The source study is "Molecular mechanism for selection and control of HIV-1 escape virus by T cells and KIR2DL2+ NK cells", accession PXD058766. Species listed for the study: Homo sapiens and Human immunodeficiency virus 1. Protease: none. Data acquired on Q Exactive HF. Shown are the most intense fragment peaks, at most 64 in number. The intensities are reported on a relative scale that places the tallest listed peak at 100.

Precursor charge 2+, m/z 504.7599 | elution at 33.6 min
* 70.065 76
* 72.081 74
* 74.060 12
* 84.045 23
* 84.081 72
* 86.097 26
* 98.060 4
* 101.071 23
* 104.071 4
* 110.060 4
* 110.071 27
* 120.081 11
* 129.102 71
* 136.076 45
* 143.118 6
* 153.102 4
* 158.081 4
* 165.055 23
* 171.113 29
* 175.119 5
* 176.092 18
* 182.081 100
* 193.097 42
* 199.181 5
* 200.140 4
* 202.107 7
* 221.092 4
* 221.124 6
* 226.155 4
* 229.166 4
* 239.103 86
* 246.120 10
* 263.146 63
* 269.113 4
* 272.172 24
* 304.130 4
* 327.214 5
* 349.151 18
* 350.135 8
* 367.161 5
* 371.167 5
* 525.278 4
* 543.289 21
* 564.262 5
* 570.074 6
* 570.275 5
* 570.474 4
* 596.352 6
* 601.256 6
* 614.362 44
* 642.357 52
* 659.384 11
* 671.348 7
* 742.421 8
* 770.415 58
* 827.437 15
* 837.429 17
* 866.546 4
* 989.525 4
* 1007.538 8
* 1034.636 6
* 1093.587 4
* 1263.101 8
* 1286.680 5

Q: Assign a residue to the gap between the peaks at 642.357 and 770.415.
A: Between the peaks lies a gap of 128.058, matching glutamine (Q), for which the residue mass is 128.059.

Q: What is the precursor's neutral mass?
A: With 1.00728 as the proton mass, (m/z − 1.00728) × 2 = 1007.505 Da.

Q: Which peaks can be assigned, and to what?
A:
y_1 182.081
y_2 239.103
y_3 367.161
b_2 171.113
b_3 327.214
b_5 543.289
b_6 642.357
b_7 770.415
b_8 827.437
y_2-H2O 221.092
y_3-H2O 349.151
y_3-NH3 350.135
b_2-H2O 153.102
b_5-H2O 525.278
b_5-H2O²⁺ 263.146
a_2 143.118
a_6 614.362
a_7 742.421
imm V 72.081
imm E-H2O 84.045
imm Q 101.071
imm Y 136.076

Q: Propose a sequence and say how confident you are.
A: VARESVQGY
How sure: high
Runners-up: none in contention